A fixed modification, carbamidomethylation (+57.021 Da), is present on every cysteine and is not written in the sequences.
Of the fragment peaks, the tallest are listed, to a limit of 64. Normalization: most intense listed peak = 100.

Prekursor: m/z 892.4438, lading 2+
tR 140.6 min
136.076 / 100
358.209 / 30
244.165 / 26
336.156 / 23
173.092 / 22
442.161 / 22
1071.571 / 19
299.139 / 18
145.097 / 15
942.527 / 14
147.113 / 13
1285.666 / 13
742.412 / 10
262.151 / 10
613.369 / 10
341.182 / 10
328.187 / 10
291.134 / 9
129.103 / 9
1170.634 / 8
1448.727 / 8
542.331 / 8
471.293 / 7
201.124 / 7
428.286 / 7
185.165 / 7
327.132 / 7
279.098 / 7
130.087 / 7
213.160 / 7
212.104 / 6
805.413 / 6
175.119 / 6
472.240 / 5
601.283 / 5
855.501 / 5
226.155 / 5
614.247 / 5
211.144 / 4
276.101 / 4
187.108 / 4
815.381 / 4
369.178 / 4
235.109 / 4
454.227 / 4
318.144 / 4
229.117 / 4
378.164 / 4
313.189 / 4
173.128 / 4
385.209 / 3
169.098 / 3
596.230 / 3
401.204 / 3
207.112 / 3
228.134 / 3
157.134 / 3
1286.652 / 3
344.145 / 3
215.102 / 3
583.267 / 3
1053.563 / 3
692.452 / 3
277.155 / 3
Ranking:
1. TAYYDVESLEAAINPK (prob. 99%)
Theoretical neutral mass: 1782.8676 Da | Error: +3.1 ppm | Protein match: Large ribosomal subunit protein uL15m (mrpl-15, Q9BPN6) | Protein's organism: Caenorhabditis elegans | Observed mass: 1782.873 Da | Order not fixed by the main ion series: T1-A2
Identified fragments: 147.113 is y1 | 244.165 is y2 | 358.209 is y3 | 471.293 is y4 | 542.331 is y5 | 613.369 is y6 | 742.412 is y7 | 855.501 is y8 | 942.527 is y9 | 1071.571 is y10 | 1170.634 is y11 | 1285.666 is y12 | 1448.727 is y13 | 173.092 is b2 | 336.156 is b3 | 614.247 is b5 | 129.103 is y1-H2O | 130.087 is y1-NH3 | 226.155 is y2-H2O | 341.182 is y3-NH3 | 1053.563 is y10-H2O | 318.144 is b3-H2O | 596.230 is b5-H2O | 145.097 is a2 | 173.128 is internal SL-CO | 187.108 is internal DV-CO | 201.124 is internal SL | 207.112 is internal AY-CO | 212.104 is internal NP | 215.102 is internal DV | 228.134 is internal IN | 229.117 is internal VE | 235.109 is internal AY | 279.098 is internal YD | 299.139 is internal YY-CO | 327.132 is internal YY | 344.145 is internal DVE | 378.164 is internal YDV | 385.209 is internal LEAA | 401.204 is internal SLEA | 442.161 is internal YYD | 136.076 is imm(Y)

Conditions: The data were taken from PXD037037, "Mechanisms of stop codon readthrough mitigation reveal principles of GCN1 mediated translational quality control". Species listed for the study: Caenorhabditis elegans and Homo sapiens. Enzymatic digestion was performed using trypsin. How were the spectra acquired? On Q Exactive HF, using HCD.